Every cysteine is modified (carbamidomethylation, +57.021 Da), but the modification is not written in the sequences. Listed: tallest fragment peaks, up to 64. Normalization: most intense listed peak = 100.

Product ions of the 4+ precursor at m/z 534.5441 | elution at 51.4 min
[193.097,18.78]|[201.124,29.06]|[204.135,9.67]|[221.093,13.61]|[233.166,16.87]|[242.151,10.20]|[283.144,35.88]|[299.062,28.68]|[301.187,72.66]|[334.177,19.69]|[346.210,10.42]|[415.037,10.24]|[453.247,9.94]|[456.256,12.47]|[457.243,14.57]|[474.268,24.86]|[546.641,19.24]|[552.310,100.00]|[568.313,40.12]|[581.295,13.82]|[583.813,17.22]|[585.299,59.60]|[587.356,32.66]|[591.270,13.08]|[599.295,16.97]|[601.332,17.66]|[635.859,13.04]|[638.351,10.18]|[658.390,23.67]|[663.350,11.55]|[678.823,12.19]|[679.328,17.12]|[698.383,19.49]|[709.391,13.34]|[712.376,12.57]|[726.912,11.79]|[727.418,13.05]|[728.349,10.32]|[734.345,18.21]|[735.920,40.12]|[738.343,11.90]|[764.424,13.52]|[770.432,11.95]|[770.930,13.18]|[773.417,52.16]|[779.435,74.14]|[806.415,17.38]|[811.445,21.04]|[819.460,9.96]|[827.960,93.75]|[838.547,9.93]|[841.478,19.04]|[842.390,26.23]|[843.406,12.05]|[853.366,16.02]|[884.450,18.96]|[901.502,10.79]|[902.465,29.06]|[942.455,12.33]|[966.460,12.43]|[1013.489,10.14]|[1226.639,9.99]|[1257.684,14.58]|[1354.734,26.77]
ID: LGYFPSSIVREDQTLKPGK [90%]
Formula: C97H155N25O29
Calculated monoisotopic mass: 2134.1423 Da
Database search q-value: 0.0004
From protein: Melanoma-derived growth regulatory protein (MIA, Q16674)
Location: 100-118
Species: Homo sapiens
Residues the ladder does not order: L1-Y3, S7-I8, V9-K16, G18-K19
Peaks accounted for:
y2: 204.14
y3: 301.19
b3: 334.18
y15^3: 552.31
y16^3: 601.33
y11^2: 635.86
y13-H2O^2: 726.91
y13-H2O^2 isotope: 727.42
b7-H2O: 734.35
y13^2: 735.92
y14-H2O^2: 770.43
y14-H2O^2 isotope: 770.93
y14^2: 779.44
y15^2: 827.96
y16^2: 901.50
Probably mixed in: NKLNDLEDALQQAK (3+), giving y3 346.21, y4 474.27, b5 585.30, y5 587.36, y6 658.39, b6 698.38, y7 773.42, y8 902.47, b8 942.46, b9 1013.49

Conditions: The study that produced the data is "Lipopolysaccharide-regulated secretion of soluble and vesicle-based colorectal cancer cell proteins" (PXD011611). The sample under study is from Homo sapiens. The proteins underwent trypsin digestion. These are HCD spectra acquired on Q Exactive.